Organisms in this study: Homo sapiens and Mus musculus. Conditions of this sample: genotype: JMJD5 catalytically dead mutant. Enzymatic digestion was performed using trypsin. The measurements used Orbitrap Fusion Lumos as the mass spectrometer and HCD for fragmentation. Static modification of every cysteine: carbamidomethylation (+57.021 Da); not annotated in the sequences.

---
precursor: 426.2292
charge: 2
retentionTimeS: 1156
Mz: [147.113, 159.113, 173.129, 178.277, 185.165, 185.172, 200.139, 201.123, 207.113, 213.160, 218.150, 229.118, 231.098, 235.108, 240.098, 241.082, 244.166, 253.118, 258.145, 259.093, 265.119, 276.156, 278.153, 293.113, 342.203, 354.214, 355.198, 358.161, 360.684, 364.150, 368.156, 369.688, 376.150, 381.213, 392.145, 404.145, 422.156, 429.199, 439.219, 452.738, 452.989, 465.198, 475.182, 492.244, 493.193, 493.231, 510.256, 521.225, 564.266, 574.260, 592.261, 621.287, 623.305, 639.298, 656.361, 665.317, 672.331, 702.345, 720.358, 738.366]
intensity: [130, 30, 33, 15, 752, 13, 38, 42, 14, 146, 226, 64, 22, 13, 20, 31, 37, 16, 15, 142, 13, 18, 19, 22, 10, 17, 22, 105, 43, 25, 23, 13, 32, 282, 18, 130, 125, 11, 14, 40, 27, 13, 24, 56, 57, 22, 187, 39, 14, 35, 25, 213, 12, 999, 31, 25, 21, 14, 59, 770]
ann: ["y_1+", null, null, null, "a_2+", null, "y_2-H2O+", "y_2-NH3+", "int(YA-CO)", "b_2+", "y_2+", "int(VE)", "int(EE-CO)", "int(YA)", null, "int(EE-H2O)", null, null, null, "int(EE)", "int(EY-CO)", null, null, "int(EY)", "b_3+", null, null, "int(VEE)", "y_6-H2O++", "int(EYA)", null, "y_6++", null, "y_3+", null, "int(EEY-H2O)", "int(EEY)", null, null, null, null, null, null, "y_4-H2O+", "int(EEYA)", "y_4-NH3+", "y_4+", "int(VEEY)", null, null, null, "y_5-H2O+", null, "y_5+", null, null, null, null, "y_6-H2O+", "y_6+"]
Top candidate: IVEEYAK
Match confidence: 99%
PTMs: none
Error: +0.2 ppm
Intensity explained: 88%
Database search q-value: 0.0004
Observed mass: 850.444 Da
Residues whose order the peaks leave open: none